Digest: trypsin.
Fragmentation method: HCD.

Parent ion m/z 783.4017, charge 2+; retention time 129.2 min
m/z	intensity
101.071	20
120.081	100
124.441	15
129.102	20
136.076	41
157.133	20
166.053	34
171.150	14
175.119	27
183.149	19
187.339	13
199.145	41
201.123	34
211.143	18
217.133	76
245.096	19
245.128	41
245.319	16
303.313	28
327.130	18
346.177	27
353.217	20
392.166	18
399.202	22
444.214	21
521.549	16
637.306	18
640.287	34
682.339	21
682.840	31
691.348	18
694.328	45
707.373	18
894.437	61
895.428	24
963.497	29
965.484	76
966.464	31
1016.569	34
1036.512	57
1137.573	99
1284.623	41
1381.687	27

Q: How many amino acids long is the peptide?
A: A total of 14 residues.

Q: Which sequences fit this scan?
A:
#1 LAPFTAASIGEWFR (90%)

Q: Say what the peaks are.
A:
  175.119 y1
  637.306 y4
  694.328 y5
  894.437 y7
  965.484 y8
  1036.512 y9
  1137.573 y10
  1284.623 y11
  1381.687 y12
  691.348 y12²⁺
  682.339 y12-H2O²⁺
  682.840 y12-NH3²⁺
  157.133 a2
  201.123 internal-SI
  217.133 internal-PF-CO
  245.128 internal-PF
  346.177 internal-PFT
  120.081 imm. F

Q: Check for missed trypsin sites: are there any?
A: No missed sites.

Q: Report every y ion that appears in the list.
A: y1, y4, y5, y7, y8, y9, y10, y11 and y12.